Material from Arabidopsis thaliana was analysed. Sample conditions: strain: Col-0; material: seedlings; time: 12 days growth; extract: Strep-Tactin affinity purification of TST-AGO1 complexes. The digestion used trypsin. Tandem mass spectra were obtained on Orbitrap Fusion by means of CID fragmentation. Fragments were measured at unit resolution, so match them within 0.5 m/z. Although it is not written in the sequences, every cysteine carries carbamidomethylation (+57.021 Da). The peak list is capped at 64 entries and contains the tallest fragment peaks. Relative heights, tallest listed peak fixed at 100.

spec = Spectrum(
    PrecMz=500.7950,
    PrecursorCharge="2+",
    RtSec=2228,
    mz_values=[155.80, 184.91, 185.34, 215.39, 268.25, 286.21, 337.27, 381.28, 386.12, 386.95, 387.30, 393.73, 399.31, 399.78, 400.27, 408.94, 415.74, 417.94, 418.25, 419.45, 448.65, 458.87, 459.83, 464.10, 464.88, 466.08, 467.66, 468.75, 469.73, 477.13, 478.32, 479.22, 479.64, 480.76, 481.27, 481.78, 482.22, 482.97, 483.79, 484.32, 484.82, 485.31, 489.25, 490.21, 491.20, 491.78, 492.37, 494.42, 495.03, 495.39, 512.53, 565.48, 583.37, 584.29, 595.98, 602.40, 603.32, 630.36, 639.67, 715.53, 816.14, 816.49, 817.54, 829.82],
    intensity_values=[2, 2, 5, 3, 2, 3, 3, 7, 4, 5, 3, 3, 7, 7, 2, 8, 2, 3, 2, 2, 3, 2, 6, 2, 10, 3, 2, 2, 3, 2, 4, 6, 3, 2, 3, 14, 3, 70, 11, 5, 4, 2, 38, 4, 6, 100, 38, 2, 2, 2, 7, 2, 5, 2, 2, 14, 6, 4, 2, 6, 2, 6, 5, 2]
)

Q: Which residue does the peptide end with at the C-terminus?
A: Arginine (R).

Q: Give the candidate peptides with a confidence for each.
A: {"LATLLANER": "confident"}

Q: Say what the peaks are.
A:
418.25,y3+
489.25,y4+
602.40,y5+
715.53,y6+
816.49,y7+
408.94,y7++
399.31,b4+
512.53,b5+
583.37,b6+
268.25,b3-H2O+
381.28,b4-H2O+
494.42,b5-H2O+
565.48,b6-H2O+
491.78,prec-H2O++
490.21,y4+ M+1
603.32,y5+ M+1

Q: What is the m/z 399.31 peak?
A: m/z 399.31 represents b4+, namely the first 4 residues (LATL), charge 1+.

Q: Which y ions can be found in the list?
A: y3, y4, y5, y6 and y7.